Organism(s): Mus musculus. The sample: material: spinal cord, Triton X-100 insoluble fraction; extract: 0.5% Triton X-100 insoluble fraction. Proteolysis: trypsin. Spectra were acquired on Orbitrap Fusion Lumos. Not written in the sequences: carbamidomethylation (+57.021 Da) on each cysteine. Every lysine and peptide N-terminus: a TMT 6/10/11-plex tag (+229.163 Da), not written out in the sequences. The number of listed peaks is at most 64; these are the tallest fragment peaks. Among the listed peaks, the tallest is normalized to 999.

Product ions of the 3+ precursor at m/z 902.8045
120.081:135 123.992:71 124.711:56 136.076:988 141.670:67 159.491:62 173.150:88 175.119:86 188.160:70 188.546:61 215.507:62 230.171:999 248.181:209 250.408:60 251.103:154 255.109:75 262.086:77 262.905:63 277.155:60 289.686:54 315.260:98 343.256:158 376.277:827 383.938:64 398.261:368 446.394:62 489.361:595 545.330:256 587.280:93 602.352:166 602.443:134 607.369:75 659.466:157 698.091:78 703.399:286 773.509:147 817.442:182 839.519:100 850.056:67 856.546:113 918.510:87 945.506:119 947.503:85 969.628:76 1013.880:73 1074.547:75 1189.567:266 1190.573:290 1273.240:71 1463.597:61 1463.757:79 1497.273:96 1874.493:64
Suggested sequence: PAFGTNQEDYASYIM[Oxidation]NGIIK [near certain, 99%]
Calculated monoisotopic mass: 2705.3776 Da | Share of listed intensity explained: 72% | Bonds covered: 13 of 19 | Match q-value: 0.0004 | Protein match: Vesicle-fusing ATPase (Nsf, P46460) | Precursor neutral mass: 2705.392 Da
Ion assignments:
120.081 135 Imm-F
123.992 71 none
124.711 56 none
136.076 988 Imm-Y
141.670 67 none
159.491 62 none
173.150 88 none
175.119 86 none
188.160 70 none
188.546 61 none
215.507 62 none
230.171 999 cleaved tag
248.181 209 none
250.408 60 none
251.103 154 int SY
255.109 75 none
262.086 77 int M[Oxidation]N
262.905 63 none
277.155 60 int YI
289.686 54 none
315.260 98 none
343.256 158 none
376.277 827 y1
383.938 64 none
398.261 368 b2
446.394 62 none
489.361 595 y2
545.330 256 b3
587.280 93 none
602.352 166 b4
602.443 134 y3
607.369 75 none
659.466 157 y4
698.091 78 none
703.399 286 b5
773.509 147 y5
817.442 182 b6
839.519 100 none
850.056 67 none
856.546 113 y6-CH4SO
918.510 87 none
945.506 119 b7
947.503 85 none
969.628 76 y7-CH4SO
1013.880 73 none
1074.547 75 b8
1189.567 266 b9
1190.573 290 b9 isotope
1273.240 71 none
1463.597 61 none
1463.757 79 none
1497.273 96 none
1874.493 64 none